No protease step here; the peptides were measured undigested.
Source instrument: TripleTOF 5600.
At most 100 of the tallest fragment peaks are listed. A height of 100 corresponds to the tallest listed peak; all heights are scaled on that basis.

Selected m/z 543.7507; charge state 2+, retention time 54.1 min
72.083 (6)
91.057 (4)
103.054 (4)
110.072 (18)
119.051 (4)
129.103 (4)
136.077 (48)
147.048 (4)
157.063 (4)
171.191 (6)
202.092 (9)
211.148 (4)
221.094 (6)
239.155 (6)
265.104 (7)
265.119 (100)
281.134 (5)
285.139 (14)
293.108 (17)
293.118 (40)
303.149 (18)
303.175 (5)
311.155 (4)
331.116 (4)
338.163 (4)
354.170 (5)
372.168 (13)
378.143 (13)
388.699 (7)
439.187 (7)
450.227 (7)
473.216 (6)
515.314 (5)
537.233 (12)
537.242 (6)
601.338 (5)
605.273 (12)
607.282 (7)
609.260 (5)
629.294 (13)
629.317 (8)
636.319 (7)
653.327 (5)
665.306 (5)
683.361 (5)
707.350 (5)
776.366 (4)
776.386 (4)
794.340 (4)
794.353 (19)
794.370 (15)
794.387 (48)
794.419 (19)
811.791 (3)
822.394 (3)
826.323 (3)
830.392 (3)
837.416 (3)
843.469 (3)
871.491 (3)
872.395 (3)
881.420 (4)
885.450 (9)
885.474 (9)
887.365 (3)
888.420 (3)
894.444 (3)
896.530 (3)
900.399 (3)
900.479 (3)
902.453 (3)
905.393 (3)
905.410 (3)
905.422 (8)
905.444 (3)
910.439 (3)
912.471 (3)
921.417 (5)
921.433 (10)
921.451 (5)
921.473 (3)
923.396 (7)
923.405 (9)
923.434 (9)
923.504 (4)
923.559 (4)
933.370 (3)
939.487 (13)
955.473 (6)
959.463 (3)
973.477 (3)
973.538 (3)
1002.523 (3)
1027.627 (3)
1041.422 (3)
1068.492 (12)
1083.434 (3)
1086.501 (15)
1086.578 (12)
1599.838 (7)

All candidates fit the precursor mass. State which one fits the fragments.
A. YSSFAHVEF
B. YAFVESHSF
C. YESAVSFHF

C fits best.

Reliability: 99%
Fragment assignments: {"303.149": "y2", "450.227": "y3", "537.242": "y4", "636.319": "y5", "707.350": "y6", "354.170": "y6 2+", "794.387": "y7", "923.434": "y8", "293.118": "b2", "921.417": "b8", "285.139": "y2-H2O", "776.366": "y7-H2O", "388.699": "y7-H2O 2+", "905.410": "y8-H2O", "265.119": "a2", "1086.501": "precursor", "372.168": "internal SFH", "72.083": "immonium V", "110.072": "immonium H", "136.077": "immonium Y"}